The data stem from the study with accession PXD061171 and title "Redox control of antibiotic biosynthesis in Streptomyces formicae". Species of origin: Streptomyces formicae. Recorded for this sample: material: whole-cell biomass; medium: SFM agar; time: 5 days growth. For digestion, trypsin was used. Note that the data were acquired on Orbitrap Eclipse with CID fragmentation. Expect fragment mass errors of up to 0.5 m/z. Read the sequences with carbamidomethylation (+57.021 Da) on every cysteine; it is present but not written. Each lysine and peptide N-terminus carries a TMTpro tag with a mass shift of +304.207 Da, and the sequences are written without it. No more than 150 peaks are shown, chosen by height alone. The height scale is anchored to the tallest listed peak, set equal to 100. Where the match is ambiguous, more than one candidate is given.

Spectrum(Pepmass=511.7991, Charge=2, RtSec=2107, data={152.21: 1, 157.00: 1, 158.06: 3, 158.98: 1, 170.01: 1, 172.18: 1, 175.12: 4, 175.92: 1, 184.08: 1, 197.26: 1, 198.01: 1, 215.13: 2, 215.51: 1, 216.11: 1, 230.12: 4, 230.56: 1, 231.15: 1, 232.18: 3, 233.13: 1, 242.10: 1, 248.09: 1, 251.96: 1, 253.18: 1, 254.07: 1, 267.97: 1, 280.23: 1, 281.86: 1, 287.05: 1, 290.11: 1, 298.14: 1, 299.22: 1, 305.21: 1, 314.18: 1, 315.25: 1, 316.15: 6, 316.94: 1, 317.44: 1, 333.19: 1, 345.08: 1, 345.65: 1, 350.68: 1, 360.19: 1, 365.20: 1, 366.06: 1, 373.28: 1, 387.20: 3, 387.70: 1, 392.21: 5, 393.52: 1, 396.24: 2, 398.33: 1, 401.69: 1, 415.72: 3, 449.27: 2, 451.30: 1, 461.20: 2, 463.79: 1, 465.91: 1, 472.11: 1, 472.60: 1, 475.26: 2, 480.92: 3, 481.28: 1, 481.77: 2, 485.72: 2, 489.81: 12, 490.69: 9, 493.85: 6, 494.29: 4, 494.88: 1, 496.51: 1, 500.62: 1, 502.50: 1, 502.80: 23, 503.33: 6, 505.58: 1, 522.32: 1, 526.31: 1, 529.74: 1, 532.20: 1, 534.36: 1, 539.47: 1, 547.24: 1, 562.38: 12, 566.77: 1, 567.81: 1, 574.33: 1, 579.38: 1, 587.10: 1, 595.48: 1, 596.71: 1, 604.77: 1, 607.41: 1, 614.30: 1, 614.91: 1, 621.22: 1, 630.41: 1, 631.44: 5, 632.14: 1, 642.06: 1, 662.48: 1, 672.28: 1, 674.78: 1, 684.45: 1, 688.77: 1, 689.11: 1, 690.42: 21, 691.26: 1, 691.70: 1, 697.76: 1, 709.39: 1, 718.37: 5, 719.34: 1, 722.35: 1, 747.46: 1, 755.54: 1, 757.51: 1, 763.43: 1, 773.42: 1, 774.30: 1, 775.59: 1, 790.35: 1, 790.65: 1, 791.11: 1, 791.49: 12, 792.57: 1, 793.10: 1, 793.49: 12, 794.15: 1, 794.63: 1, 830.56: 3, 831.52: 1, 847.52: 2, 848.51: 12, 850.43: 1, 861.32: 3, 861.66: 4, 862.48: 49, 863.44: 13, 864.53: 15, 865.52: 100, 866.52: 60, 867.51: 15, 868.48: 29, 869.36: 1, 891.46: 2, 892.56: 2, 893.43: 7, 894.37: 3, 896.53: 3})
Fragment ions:
y1-NH3 158.06
y1 175.12
y2-NH3 215.13
y2 232.18
b1 392.21
b2 449.27
precursor-H2O^2+ 502.80
b3 562.38
y6 631.44
b4 690.42
b4 13C 691.26
b5 791.49
b5 13C 792.57
b6-H2O 830.56
b6 848.51
Best hit: SGLQTGR (confident)
PTMs: only the fixed ones | Chemical formula: C36[13C]7H76N12[15N]2O14 | Monoisotopic mass: 1021.5841 Da | From protein: SD-repeat containing protein B domain-containing protein (KY5_0206c, A0A291Q152) | Taxon: Streptomyces formicae | Order not fixed by the main ion series: none